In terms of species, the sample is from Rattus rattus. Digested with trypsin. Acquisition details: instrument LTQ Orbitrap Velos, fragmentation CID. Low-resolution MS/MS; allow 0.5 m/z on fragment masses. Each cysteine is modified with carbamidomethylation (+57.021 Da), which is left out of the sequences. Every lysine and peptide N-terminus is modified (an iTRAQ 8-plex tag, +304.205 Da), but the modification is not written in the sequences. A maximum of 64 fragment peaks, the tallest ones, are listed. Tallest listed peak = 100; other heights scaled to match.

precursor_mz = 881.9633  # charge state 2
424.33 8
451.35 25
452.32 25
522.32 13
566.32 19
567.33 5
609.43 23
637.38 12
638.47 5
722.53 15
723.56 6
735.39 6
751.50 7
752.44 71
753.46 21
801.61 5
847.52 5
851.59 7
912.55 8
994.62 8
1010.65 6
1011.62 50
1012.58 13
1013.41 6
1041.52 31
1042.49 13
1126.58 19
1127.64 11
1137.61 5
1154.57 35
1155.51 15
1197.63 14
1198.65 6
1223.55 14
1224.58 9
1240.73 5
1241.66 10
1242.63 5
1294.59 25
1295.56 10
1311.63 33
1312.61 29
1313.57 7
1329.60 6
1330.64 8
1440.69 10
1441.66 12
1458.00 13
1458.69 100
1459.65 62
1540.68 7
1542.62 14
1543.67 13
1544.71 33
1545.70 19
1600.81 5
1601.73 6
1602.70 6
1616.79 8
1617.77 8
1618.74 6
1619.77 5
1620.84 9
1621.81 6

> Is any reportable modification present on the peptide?
No modifications to list.

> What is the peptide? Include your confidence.
FNADCELSAK
Estimated probability: 99%
Lower-ranked matches: n/a

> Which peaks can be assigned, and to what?
424.33: a1, 451.35: y1, 452.32: b1, 522.32: y2, 566.32: b2, 567.33: b2 M+1, 609.43: y3 or a3, 637.38: b3, 638.47: b3 M+1, 722.53: y4, 723.56: y4 M+1, 735.39: b4-NH3, 752.44: b4, 753.46: b4 M+1, 851.59: y5, 912.55: b5, 994.62: y6-NH3, 1011.62: y6, 1012.58: y6 M+1, 1041.52: b6, 1042.49: b6 M+1, 1126.58: y7, 1127.64: y7 M+1, 1137.61: b7-NH3, 1154.57: b7, 1155.51: b7 M+1, 1197.63: y8, 1198.65: y8 M+1, 1223.55: b8-H2O, 1241.66: b8, 1242.63: b8 M+1, 1294.59: b9-H2O, 1295.56: b9-H2O M+1, 1311.63: y9

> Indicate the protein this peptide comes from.
Metaxin (Mtx3, A0ABK0LPS2, Rattus norvegicus), residues 78 to 87.

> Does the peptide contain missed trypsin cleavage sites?
None present.